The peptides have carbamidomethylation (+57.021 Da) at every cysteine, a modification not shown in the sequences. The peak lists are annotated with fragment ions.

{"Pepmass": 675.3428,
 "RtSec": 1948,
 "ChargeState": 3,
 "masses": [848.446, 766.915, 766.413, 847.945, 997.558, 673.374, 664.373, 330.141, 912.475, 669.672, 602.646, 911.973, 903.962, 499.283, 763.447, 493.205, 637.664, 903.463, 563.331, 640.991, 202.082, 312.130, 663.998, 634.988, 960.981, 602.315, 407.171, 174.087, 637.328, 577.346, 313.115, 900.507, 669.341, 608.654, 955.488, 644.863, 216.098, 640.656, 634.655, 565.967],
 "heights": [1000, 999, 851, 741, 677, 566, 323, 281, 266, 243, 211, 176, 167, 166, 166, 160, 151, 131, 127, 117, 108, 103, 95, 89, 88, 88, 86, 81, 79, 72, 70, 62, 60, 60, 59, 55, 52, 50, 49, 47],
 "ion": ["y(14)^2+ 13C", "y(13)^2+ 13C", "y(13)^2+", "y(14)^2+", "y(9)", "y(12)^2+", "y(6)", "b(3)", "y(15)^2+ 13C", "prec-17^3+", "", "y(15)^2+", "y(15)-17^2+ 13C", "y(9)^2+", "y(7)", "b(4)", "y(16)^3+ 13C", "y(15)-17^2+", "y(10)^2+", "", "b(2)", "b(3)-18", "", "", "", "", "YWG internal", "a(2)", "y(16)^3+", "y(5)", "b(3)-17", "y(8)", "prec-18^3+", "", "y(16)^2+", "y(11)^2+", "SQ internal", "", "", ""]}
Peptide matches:
- NSQYWGYKPHVSGVVFR | high, 99%
PTMs: none
Precursor error: +0.1 ppm
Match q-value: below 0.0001
Protein match: Heme-binding protein A (hbpA, A0A0D8FTQ9)
Position in protein: 217-233
Organism: Ferrimicrobium acidiphilum
Stretches of unproven order: G13-R17

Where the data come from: Taxonomy: Ferrimicrobium acidiphilum DSM 19497. The proteins had been digested by trypsin. The mass spectrometer used was Orbitrap Fusion, with HCD as the fragmentation method.